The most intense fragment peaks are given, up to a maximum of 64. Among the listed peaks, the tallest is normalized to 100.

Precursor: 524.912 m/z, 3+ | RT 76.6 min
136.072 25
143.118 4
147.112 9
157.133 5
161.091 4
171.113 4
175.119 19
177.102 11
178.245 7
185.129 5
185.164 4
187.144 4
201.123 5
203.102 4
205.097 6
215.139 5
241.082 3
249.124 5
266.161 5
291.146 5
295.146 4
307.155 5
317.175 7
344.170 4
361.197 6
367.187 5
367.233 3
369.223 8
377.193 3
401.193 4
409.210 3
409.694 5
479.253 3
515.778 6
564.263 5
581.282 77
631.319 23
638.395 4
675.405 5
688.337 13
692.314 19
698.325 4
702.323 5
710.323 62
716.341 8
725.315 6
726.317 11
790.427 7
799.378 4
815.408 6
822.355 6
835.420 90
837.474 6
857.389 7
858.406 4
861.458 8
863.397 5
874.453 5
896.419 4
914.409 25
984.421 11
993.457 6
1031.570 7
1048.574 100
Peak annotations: 175.119 [y1+ +R], 361.197 [y2+ +W], 581.282 [y4+ +YG], 291.146 [y4++], 710.323 [y5+ +E], 857.389 [y6+ +F], 914.409 [y7+ +G], 266.161 [b2+ +HK], 716.341 [b6+], 863.397 [b7+ +F], 344.170 [y2-NH3+], 401.193 [y3-NH3+], 564.263 [y4-NH3+], 692.314 [y5-H2O+], 896.419 [y7-H2O+], 377.193 [b3-H2O+], 698.325 [b6-H2O+], 688.337 [a6+]
Sequences that fit:
1) HKETYGFEYGWR | 99%
PTMs: none; Chemical formula: C74H97N19O20; Theoretical neutral mass: 1571.7157 Da; Intensity explained: 37%

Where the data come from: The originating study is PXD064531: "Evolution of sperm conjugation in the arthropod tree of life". Conditions of this sample: organism: Cuerna striata; material: spermatostyles (pooled from several males); extract: SDS-PAGE gel slice, in-gel tryptic digest; fraction: gel slice 3. Proteolysis: trypsin. Instrument for these spectra: Orbitrap Fusion Lumos.